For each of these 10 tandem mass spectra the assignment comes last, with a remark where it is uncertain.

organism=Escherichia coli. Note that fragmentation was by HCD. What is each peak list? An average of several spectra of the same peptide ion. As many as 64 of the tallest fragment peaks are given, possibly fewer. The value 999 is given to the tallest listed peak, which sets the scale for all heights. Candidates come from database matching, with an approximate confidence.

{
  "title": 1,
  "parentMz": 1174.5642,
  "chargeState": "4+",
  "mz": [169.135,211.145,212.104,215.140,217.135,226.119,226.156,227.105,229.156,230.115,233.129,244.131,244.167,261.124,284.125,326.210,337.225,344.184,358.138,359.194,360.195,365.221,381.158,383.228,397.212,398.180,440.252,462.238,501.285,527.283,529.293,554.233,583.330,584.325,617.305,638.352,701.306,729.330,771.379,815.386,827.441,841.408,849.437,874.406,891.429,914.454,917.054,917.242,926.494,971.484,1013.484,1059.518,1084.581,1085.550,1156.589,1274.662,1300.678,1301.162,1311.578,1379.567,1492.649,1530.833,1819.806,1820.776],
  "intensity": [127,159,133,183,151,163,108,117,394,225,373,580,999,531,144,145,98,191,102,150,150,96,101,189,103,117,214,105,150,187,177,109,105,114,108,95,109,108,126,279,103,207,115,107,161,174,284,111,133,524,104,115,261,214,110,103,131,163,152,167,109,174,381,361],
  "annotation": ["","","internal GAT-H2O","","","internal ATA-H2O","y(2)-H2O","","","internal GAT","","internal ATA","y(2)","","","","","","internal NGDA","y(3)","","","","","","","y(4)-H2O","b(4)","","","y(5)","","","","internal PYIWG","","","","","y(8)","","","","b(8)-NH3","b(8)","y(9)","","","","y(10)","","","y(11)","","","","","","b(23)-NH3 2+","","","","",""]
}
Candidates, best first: {"LSNFSNLDPDMLNKPFDPNNDYSIPYIWGATAIGVNGDAVDPK": "60%"}

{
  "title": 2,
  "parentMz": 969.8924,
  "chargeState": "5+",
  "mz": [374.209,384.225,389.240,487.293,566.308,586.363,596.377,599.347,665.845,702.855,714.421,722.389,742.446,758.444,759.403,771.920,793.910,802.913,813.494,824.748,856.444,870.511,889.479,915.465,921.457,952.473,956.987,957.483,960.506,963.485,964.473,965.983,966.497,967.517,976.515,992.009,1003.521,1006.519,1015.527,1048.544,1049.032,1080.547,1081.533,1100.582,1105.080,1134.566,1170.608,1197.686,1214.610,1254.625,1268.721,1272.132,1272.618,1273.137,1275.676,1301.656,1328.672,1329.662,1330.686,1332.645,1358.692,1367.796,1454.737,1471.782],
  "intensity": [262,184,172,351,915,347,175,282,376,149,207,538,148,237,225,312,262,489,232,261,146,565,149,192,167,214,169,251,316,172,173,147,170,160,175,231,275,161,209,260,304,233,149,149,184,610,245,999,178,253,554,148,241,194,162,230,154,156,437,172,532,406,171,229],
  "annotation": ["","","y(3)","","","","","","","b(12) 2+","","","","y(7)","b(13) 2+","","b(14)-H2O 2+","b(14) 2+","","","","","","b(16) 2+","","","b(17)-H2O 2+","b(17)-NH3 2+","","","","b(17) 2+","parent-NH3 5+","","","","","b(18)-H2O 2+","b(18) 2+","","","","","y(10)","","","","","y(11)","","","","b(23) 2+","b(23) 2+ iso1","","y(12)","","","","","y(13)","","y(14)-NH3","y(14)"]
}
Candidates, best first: {"LQEHFTVHQVANLSPQTVEQN[Deamidated]AAIFAEAEGLLGSNENVNAALLEK": "90%"}

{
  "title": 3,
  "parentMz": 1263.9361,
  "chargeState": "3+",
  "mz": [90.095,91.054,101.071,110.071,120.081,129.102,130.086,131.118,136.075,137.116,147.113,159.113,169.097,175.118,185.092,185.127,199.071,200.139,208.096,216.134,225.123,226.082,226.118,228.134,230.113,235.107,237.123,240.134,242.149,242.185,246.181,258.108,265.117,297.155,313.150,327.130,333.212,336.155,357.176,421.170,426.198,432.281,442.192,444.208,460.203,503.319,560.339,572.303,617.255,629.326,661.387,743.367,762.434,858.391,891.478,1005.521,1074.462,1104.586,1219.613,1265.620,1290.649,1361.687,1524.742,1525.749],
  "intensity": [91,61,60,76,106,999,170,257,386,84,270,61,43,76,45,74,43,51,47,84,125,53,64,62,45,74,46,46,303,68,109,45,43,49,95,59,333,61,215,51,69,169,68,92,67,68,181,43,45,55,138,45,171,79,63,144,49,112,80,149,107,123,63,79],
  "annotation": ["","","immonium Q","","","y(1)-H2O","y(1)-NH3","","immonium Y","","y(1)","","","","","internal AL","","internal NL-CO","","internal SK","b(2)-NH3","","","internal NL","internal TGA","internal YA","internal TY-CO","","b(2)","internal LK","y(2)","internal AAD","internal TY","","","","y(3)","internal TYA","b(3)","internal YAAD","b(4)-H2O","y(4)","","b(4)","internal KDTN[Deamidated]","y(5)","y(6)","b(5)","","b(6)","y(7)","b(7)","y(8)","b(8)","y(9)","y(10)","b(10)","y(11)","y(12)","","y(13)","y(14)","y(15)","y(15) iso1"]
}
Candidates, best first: {"LQDSKGNDTDTYALKDTN[Deamidated]GNLYAADVNETTGAVSVK": "85%", "LQDSKGNDTDTYALKDTNGN[Deamidated]LYAADVNETTGAVSVK": "15%"}

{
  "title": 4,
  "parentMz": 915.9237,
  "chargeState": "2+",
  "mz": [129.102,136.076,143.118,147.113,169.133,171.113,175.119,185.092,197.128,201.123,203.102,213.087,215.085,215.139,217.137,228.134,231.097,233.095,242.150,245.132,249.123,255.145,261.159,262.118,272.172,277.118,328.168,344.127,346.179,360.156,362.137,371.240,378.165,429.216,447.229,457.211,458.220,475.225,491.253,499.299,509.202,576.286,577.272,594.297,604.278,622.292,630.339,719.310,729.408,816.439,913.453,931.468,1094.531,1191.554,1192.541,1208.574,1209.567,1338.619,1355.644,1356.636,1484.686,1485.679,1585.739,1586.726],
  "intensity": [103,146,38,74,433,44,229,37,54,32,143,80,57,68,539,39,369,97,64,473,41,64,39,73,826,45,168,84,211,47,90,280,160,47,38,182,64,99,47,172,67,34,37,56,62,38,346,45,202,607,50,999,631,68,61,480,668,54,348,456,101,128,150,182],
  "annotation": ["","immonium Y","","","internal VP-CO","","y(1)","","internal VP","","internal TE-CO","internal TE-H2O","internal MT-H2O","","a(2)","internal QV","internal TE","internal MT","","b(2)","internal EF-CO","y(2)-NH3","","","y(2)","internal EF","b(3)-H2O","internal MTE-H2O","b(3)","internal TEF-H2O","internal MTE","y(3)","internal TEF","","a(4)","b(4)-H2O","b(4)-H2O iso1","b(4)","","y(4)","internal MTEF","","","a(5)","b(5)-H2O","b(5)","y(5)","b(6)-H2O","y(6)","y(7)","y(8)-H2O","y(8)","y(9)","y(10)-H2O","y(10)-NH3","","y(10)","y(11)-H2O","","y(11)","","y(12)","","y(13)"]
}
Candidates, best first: {"LMTEFN[Deamidated]YN[Deamidated]SVMQVPR": "99%"}

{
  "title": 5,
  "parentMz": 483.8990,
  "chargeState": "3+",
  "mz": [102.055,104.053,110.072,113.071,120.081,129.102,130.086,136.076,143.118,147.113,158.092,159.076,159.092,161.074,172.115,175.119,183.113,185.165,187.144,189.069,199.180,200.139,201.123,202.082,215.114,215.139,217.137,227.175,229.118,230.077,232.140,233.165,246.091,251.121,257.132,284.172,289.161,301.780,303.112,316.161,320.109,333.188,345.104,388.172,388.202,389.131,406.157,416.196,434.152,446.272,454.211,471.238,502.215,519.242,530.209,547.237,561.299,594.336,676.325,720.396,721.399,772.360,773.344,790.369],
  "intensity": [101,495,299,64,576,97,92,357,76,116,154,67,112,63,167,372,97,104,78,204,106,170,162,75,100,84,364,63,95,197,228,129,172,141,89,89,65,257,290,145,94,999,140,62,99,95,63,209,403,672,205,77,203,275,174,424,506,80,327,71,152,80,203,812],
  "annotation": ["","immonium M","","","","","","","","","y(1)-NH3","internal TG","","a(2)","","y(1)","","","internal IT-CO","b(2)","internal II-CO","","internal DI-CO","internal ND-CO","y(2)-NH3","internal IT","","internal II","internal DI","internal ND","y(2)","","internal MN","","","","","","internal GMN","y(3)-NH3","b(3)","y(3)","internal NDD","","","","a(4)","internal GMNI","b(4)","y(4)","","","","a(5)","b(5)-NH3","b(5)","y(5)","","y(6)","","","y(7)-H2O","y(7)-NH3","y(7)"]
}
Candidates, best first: {"MGMNIINDDITGR": "99%"}

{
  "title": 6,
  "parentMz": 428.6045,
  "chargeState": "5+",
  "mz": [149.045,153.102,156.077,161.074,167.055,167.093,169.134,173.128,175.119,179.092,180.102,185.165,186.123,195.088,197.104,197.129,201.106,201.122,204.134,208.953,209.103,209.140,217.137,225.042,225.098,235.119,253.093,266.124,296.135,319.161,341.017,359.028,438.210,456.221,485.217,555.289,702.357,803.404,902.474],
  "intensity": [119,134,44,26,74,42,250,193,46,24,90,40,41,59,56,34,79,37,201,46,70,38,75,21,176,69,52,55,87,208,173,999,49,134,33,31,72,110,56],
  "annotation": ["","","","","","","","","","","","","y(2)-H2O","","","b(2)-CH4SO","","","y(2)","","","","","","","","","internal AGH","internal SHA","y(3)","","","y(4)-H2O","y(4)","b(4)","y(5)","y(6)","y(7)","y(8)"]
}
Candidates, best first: {"LM[Oxidation]SHAPMGMAGHVTFVHN[Deamidated]GK": "50%", "LMSHAPMGM[Oxidation]AGHVTFVHN[Deamidated]GK": "20%", "LMSHAPM[Oxidation]GMAGHVTFVHN[Deamidated]GK": "20%"}

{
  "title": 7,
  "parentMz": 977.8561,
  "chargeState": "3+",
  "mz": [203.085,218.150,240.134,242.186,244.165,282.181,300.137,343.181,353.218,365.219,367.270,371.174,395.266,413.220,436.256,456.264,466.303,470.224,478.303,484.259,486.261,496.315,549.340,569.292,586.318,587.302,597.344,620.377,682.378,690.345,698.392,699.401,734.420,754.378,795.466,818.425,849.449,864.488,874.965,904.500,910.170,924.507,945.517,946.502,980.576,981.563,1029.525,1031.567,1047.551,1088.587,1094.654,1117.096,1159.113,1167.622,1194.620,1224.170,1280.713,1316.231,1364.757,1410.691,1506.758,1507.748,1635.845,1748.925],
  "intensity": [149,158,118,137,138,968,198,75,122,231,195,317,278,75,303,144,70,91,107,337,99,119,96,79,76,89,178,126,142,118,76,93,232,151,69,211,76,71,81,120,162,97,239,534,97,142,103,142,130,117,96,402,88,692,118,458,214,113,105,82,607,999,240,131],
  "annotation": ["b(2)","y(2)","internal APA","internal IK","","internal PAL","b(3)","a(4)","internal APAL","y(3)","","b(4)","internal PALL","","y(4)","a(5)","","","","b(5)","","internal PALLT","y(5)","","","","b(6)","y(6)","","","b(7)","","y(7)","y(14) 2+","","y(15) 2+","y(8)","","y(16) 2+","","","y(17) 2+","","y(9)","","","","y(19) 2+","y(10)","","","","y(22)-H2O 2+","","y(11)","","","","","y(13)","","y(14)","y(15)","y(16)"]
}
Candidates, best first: {"MAPALLTGN[Deamidated]TIVIKPSEFTPN[Deamidated]NAIAFAK": "90%", "MAPALLTGN[Deamidated]TIVIKPSEFTPNN[Deamidated]AIAFAK": "5%"}

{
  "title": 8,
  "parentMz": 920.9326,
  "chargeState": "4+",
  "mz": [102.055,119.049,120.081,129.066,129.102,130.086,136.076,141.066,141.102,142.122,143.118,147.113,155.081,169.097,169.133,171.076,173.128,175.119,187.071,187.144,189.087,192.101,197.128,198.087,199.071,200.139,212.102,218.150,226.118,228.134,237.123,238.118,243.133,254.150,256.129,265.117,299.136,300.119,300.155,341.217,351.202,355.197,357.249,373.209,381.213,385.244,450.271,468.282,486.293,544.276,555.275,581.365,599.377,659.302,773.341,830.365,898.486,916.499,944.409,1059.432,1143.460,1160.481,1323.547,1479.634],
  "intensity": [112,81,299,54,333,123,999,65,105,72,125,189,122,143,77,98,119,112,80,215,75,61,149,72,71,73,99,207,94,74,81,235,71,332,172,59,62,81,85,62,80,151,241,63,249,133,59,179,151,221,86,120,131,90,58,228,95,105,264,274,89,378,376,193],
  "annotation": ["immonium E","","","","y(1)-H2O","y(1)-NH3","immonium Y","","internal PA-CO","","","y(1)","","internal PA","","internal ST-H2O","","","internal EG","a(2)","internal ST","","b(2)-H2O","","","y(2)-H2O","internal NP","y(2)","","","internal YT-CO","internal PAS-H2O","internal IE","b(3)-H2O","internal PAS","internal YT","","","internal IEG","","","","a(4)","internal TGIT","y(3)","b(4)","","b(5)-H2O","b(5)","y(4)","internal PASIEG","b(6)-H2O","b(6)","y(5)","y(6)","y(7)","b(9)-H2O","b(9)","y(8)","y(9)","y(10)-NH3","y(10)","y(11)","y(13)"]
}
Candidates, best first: {"LTGITLSTEAATDTGGTNPASIEGVYTDNGNDYYAK": "90%"}

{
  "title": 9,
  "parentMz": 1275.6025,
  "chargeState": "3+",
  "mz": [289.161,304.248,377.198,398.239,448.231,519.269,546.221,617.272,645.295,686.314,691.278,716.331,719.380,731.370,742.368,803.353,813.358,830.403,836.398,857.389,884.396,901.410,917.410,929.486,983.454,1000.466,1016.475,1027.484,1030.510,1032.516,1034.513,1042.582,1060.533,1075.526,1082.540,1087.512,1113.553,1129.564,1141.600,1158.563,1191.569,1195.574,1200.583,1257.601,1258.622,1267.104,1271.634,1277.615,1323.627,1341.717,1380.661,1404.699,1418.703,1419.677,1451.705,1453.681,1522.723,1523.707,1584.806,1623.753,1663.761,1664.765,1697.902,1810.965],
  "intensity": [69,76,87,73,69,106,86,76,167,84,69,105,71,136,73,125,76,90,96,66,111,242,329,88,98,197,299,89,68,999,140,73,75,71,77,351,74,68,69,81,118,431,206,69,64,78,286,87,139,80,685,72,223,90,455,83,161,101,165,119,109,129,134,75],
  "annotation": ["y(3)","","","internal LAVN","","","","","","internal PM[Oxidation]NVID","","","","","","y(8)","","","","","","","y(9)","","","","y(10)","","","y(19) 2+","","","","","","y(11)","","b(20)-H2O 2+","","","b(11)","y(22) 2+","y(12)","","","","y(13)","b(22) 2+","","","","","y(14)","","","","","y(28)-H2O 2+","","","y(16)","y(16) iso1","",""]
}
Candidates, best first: {"MLVSSDKLSN[Deamidated]DPM[Oxidation]NVIDWVNMFALAVNEENAAGGR": "50%", "MLVSSDKLSN[Deamidated]DPMNVIDWVNM[Oxidation]FALAVNEENAAGGR": "25%", "M[Oxidation]LVSSDKLSNDPMNVIDWVN[Deamidated]MFALAVNEENAAGGR": "10%"}

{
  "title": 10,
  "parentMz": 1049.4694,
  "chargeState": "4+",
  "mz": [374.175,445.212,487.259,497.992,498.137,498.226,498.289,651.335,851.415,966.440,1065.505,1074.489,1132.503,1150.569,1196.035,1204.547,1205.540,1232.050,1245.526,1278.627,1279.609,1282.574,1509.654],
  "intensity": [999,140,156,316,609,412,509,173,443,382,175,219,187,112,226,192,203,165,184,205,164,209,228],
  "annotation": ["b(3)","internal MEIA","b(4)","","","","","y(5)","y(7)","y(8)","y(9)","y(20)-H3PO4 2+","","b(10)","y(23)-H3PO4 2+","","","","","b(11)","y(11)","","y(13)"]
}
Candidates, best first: {"LMEIAQQQHAQQQTAGADAS[Phospho]ANNAKDDDVVDAEFEEVK": "85%", "LMEIAQQQHAQQQT[Phospho]AGADASANNAKDDDVVDAEFEEVK": "5%"}